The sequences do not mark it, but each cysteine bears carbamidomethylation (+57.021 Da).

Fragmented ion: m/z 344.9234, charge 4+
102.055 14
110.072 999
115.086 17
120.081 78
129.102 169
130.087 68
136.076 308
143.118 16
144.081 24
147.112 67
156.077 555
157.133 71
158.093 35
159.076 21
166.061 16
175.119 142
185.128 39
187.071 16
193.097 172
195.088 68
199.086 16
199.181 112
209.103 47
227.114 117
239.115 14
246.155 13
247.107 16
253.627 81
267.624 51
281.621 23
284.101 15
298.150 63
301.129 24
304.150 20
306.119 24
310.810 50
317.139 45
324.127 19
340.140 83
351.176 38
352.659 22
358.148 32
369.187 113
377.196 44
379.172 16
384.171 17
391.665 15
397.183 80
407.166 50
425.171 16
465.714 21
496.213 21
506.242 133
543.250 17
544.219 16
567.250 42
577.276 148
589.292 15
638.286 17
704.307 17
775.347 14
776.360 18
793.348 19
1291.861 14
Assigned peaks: 156.077 = y1 +H, 227.114 = y2 +A, 298.150 = y3 +A, 369.187 = y4 +A, 506.242 = y5 +H, 253.627 = y5²⁺, 304.150 = y6²⁺ +T, 793.348 = y8 +GE, 397.183 = y8²⁺, 465.714 = y9²⁺ +H, 310.810 = y9³⁺, 384.171 = y11³⁺ +GY, 209.103 = y2-H2O, 351.176 = y4-H2O, 589.292 = y6-H2O, 775.347 = y8-H2O, 199.181 = a2, 159.076 = int GE-CO, 187.071 = int GE, 195.088 = int HG, 239.115 = int TH, 301.129 = int YH, 306.119 = int HGE-H2O, 324.127 = int HGE, 358.148 = int GYH, 102.055 = E immonium, 110.072 = H immonium, 136.076 = Y immonium
Call: LIGYHGETHAAAH (prob. 99%)
Modifications: none
Formula: C61H89N19O18
Theoretical neutral mass: 1375.6633 Da
Explained intensity: 65%
Protein: ATP synthase subunit G (NCU00644, Q7SI08)
Measured neutral mass: 1375.664 Da

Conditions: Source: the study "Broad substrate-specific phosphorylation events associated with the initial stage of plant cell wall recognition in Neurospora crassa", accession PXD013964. The analysed material came from Neurospora crassa. Recorded for this sample: strain: FGSC 2489; genotype: wild type; medium: Vogel's salts, pre-grown on 2% sucrose; treatment: glucomannodextrins; dose: 2 mM; time: 2 minute. The enzyme used for digestion was trypsin. Data acquired on Q Exactive.